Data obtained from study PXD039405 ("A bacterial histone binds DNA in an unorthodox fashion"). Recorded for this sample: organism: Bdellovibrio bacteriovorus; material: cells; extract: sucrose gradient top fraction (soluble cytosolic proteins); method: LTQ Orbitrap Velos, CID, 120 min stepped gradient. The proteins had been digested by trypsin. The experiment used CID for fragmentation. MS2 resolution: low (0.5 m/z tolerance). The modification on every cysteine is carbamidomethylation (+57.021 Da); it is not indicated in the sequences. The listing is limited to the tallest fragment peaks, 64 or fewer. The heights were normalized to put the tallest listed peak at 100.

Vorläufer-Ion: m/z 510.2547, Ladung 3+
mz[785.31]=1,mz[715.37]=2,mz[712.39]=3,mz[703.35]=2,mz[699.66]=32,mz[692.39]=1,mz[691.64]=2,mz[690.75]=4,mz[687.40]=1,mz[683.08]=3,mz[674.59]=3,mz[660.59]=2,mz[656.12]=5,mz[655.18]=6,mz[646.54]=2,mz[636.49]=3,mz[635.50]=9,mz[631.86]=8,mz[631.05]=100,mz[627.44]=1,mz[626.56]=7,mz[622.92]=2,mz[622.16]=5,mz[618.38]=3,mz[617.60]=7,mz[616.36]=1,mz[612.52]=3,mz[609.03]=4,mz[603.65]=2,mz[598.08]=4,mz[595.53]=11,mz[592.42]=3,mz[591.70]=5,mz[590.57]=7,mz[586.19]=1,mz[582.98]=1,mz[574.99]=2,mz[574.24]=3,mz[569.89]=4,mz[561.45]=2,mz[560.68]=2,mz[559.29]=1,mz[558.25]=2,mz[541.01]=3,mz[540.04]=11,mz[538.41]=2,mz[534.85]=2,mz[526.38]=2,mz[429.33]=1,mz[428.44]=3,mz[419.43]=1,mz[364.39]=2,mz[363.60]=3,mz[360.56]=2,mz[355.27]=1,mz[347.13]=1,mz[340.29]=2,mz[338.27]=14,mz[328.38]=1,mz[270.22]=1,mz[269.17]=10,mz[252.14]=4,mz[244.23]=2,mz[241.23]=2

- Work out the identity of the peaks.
  574.24  y5
538.41  y9^2
595.53  y10^2 +N
631.05  y11^2 +A
699.66  y12^2 +H
269.17  b2 +MH
635.50  b11^2

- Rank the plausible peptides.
  MHANSREEINSLK [99%]

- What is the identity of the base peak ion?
  m/z 631.05 is y11^2: the last 11 residues (ANSREEINSLK), charge 2+.

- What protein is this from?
  Elongation factor G 1 (fusA1, Q6MJ13, Bdellovibrio bacteriovorus), residues 364 to 376.

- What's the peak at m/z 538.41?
  m/z 538.41 is due to y9^2, that is, the last 9 residues (SREEINSLK), charge 2+.